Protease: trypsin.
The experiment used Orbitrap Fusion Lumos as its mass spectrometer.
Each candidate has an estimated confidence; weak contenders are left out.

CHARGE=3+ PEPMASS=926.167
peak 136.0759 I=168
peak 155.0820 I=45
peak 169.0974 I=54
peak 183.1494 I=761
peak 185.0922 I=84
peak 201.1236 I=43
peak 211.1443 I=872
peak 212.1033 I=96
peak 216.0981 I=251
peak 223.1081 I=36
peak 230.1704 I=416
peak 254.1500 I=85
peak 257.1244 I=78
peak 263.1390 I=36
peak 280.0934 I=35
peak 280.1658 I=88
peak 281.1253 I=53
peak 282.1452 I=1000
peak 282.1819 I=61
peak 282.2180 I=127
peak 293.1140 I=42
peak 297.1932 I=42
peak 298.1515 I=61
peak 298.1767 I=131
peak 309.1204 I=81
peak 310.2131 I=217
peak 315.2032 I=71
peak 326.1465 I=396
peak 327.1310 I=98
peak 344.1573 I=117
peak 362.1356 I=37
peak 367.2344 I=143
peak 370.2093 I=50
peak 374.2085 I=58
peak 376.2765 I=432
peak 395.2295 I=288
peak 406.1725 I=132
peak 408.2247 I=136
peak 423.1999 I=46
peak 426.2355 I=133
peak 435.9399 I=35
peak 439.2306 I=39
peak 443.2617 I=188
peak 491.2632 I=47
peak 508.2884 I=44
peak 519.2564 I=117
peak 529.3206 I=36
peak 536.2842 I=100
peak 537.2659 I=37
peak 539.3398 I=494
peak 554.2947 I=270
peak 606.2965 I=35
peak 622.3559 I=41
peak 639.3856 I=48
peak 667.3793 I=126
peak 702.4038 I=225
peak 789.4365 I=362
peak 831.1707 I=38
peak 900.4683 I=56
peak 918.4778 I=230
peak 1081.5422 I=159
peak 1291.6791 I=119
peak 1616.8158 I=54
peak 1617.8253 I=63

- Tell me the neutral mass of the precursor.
  2775.479 Da, the result of (m/z minus 1.00728) times 3.

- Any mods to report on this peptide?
  Yes, the peptide carries acetylation on the N-terminus and a TMT 6/10/11-plex tag on K23.

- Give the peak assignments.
  * 376.2765 = y1
* 539.3398 = y2
* 702.4038 = y3
* 789.4365 = y4
* 918.4778 = y5
* 1081.5422 = y6
* 1291.6791 = y8
* 1616.8158 = y12
* 185.0922 = b2
* 282.1452 = b3
* 395.2295 = b4
* 900.4683 = y5-H2O
* 254.1500 = a3
* 367.2344 = a4
* 212.1033 = int PGG
* 280.1658 = int PLS-H2O
* 282.1819 = int APL
* 298.1767 = int PLS
* 310.2131 = int PLV
* 326.1465 = int PGGN
* 344.1573 = int SQQ
* 370.2093 = int QQI
* 374.2085 = int PLY
* 423.1999 = int PGGNP
* 426.2355 = int PLSQ
* 536.2842 = int PGGNPL
* 554.2947 = int PLSQQ
* 667.3793 = int PLSQQI
* 136.0759 = imm Y
* 230.1704 = tag ion
* 1617.8253 = y12 iso1

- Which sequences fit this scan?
  [Acetyl]-AAPLVPLSQQIPGGNPLYESYYK[TMT6plex]
Assignment confidence: very strong

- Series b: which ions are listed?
  b2, b3 and b4.

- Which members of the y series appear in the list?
  y1, y2, y3, y4, y5, y6, y8 and y12.

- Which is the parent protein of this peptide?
  Epidermal growth factor receptor substrate 15-like 1 (Eps15l1, Q60902), residues 2 to 24.